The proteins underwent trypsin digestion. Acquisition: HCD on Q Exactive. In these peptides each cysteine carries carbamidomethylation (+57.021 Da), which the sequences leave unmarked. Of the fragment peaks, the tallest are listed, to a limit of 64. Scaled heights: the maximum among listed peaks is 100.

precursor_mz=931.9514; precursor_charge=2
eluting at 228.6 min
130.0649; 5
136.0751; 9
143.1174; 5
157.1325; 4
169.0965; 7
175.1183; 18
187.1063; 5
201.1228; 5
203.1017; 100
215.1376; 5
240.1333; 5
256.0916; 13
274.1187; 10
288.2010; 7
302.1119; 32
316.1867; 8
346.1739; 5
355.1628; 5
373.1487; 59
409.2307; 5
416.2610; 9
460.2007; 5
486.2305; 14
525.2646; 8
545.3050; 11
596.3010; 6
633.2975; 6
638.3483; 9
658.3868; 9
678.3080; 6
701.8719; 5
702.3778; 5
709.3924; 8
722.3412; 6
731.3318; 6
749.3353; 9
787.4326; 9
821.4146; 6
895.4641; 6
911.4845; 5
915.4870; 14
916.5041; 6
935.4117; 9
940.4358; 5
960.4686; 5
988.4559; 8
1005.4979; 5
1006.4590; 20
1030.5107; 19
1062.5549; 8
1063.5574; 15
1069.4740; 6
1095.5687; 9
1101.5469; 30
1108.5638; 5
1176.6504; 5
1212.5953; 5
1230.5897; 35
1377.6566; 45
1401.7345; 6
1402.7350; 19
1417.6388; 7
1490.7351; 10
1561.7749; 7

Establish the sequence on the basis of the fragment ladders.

Converting the precursor at m/z 931.9514 (2+) to neutral mass gives 1861.888 Da.

Starting from water plus a proton (19.018), the y series reads from the C-terminus:
y1 175.1183: +156.1005 = R
y2 288.2010: +113.0827 = L/I
y3 416.2610: +128.0600 = Q
y4 545.3050: +129.0440 = E
y5 658.3868: +113.0818 = L/I
y6 787.4326: +129.0458 = E
y7 915.4870: +128.0544 = Q
y8 1030.5107: +115.0237 = D
y9 1101.5469: +71.0362 = A
y10 1230.5897: +129.0428 = E
y11 1377.6566: +147.0669 = F
y12 1490.7351: +113.0785 = L/I
y13 1561.7749: +71.0398 = A
From the end of the y ladder to the whole peptide (MH+): 301.12 = a gap that may be D + W (this step gives no order)

Reading the b ions from the N-terminus, with a proton (1.007) as the start:
b2 302.1119: +301.1046 = a gap that may be D + W (this step gives no order)
b3 373.1487: +71.0368 = A
b4 486.2305: +113.0818 = L/I
b5 633.2975: +147.0670 = F

Partial sequence: <gap 301.1046>ALFEADQELEQLR. L = Leu or Ile.

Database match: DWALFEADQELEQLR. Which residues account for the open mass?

DW accounts for the 301.1046 gap (calc. 301.106).
The peptide's calculated mass is 1861.885 Da.

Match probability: 99%
Assigned peaks:
175.1183  y(1)
274.1187  a(2)
288.2010  y(2)
302.1119  b(2)
373.1487  b(3)
416.2610  y(3)
486.2305  b(4)
545.3050  y(4)
633.2975  b(5)
658.3868  y(5)
787.4326  y(6)
915.4870  y(7)
1030.5107  y(8)
1101.5469  y(9)
1230.5897  y(10)
1377.6566  y(11)
1490.7351  y(12)
1561.7749  y(13)